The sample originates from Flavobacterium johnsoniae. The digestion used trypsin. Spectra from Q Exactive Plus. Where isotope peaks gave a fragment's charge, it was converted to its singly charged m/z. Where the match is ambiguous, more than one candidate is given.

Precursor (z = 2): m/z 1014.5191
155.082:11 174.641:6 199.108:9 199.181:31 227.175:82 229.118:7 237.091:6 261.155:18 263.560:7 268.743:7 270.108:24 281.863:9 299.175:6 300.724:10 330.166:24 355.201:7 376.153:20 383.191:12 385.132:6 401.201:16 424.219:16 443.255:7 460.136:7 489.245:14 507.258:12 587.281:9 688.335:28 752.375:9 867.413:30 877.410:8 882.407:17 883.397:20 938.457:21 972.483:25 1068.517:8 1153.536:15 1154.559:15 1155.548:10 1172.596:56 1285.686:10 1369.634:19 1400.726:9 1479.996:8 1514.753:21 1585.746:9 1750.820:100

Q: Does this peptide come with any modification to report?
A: The answer is no.

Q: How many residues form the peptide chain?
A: Number of residues: 18.

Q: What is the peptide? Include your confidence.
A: LTDLANDISLGQVTYYNK
Posterior probability: 99%

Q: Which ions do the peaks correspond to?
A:
1172.596: y10
688.335: y5
972.483: y8
330.166: b3
1514.753: y13
261.155: y2
401.201: internal TDLA
424.219: y3
1155.548: y10-NH3
1285.686: y11
587.281: y4
1400.726: y12
1068.517: y9-NH3
229.118: internal DL
443.255: b4

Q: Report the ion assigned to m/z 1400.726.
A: The ion y12 accounts for m/z 1400.726: the last 12 residues (DISLGQVTYYNK), charge 1+.